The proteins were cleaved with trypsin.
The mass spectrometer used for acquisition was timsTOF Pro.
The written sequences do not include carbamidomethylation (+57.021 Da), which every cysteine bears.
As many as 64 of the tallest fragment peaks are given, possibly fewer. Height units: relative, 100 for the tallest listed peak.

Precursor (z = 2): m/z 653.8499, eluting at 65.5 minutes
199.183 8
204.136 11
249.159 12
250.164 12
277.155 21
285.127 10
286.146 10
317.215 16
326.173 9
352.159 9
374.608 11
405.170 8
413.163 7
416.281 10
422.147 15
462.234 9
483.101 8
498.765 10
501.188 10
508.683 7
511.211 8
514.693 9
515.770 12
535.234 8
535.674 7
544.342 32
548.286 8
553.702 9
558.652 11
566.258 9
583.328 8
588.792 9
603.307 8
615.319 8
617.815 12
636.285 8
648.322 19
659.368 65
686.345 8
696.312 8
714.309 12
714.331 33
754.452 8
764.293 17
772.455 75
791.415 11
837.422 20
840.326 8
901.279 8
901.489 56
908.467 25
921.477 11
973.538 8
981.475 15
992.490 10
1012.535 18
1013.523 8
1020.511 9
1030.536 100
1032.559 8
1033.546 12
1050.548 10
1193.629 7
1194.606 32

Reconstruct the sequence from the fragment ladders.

The precursor at m/z 653.8499, charge 2+, has a neutral mass of 1305.685 Da.

y ladder (C-terminus first), start = water + proton (19.018):
y2 204.136: +185.118 = perhaps G + K (order unknown)
y3 317.215: +113.079 = L/I
y4 416.281: +99.066 = V
y5 544.342: +128.061 = Q
y6 659.368: +115.026 = D
y7 772.455: +113.087 = L/I
y8 901.489: +129.034 = E
y9 1030.536: +129.047 = E
Going from the last y ion to the whole peptide (MH+): 276.16 = perhaps L/I + Y (order unknown)

b-ion ladder, read starting at the N-terminus, from a single proton (1.007):
b2 277.155: +276.148 = perhaps L/I + Y (order unknown)
b4 535.234: +258.079 = tentatively E + E
b5 648.322: +113.088 = L/I

That gives (276.148 Da)EELDQVL(185.118 Da); these steps do not settle the rest. Leu and Ile weigh the same, so both are written L.

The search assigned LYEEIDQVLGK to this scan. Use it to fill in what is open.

LY weighs 276.147, for the gap of 276.148.
GK weighs 185.116, for the gap of 185.118.
Total: 1305.682 Da calculated, 1305.685 Da from the precursor.

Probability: 99%
Ions assigned:
1030.536	y9
772.455	y7
659.368	y6
901.489	y8
544.342	y5
277.155	b2
648.322	b5
1012.535	y9-H2O
317.215	y3
249.159	a2
515.770	y9++
204.136	y2
416.281	y4
588.792	y10-NH3++
535.234	b4
754.452	y7-H2O
1013.523	y9-NH3
1193.629	y10